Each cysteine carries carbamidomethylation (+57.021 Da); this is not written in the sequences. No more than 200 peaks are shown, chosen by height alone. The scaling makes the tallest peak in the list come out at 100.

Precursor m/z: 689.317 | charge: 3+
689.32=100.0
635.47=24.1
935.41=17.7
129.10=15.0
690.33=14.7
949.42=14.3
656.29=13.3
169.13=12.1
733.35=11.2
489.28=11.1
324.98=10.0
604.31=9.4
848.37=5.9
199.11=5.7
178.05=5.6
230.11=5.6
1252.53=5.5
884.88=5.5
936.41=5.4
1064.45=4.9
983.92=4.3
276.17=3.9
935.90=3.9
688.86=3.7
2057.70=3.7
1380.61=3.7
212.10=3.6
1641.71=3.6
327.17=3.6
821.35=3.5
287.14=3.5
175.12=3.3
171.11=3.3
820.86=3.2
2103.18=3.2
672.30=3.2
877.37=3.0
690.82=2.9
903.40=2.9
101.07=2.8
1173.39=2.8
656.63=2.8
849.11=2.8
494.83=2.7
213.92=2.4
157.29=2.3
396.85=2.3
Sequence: VPTQMEKSTDTDEDNVTR (high)
PTMs: none
Formula: C82H136N24O36S
Theoretical neutral mass: 2064.9270 Da
Bonds covered: 14 of 17
Species: Homo sapiens
Neutral mass: 2064.929 Da
What each peak is:
mz,ion
101.07,imm(Q)
169.13,a2
171.11,internal PT-CO
175.12,y1
199.11,internal PT
212.10,internal TQ-H2O
230.11,internal TQ
276.17,y2
327.17,internal PTQ
489.28,y4
604.31,y5
656.29,y17(3+)
656.63,y17(3+)+i
689.32,precursor(3+)
733.35,y6
820.86,y14(2+)
821.35,y14(2+)+i
848.37,y7
884.88,y15(2+)
935.41,y16(2+)
935.90,y16(2+)+i
936.41,y16(2+)+2i
949.42,y8
983.92,y17(2+)
1064.45,y9
1252.53,y11
1380.61,y12

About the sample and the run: Taxonomy: Homo sapiens. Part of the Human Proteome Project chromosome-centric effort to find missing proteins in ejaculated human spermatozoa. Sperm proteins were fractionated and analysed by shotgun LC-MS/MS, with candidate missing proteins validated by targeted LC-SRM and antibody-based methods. Sample details: material: ejaculated spermatozoa. The sample was digested using trypsin. Fragmentation mode: HCD.